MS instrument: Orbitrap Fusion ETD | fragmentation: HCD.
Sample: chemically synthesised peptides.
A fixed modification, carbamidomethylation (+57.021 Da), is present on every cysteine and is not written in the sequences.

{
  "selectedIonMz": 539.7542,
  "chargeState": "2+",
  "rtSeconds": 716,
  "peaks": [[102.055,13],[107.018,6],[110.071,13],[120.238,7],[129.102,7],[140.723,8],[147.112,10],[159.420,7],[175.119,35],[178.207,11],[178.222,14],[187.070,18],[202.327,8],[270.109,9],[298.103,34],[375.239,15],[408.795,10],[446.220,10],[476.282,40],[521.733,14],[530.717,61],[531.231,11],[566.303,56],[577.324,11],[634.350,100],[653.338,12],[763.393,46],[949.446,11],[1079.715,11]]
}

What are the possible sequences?
EGEEGTTTVR
Confidence in the match: very strong

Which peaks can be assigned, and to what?
y1 = 175.119; y3 = 375.239; y4 = 476.282; y5 = 577.324; y6 = 634.350; y7 = 763.393; y9 = 949.446; b2 = 187.070; b3-H2O = 298.103; a1 = 102.055; parent-NH3++ = 531.231